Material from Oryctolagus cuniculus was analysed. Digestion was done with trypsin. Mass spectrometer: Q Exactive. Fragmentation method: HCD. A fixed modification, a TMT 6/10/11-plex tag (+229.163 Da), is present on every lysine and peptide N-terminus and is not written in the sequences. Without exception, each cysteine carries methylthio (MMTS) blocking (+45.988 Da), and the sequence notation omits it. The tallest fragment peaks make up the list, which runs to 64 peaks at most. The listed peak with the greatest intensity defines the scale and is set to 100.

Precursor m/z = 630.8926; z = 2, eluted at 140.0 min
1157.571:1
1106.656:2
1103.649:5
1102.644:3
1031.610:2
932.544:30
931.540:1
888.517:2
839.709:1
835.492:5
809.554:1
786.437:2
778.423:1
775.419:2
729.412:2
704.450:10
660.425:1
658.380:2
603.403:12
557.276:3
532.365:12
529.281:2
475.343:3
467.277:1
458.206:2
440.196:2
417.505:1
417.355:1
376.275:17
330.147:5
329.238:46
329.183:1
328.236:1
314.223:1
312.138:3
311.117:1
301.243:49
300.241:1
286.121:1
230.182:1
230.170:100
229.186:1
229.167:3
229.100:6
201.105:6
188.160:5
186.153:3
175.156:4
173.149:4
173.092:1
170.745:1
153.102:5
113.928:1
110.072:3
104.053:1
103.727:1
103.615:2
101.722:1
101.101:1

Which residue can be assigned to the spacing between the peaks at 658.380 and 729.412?
Peak-to-peak difference 71.032; matches alanine (A), residue mass 71.037.

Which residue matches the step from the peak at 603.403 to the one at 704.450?
Observed 101.047, residue mass 101.048, matched to threonine (T).

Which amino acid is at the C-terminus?
The residue is lysine (K).

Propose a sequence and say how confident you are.
VPMTAGVK
Reliability: 99%

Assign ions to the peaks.
intact tag (230.170) | a1 (301.243) | b1 (329.238) | y7 (932.544) | y1 (376.275) | y3 (532.365) | y4 (603.403) | y5 (704.450) | internal PM-CO (201.105) | internal PM (229.100) | internal PMT (330.147) | y6 (835.492) | y2 (475.343) | internal PMT-H2O (312.138) | internal PMTAGV (557.276) | b6 (786.437) | b5 (729.412) | b4 (658.380) | internal PMTAG (458.206) | imm. M (104.053) | internal TA (173.092) | internal TAGV (329.183)

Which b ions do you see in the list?
b1, b4, b5 and b6.

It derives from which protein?
Sarcoplasmic/endoplasmic reticulum calcium ATPase 2 (ATP2A2, P20647), residues 534 to 541; it is shared, with other genes numbering 1.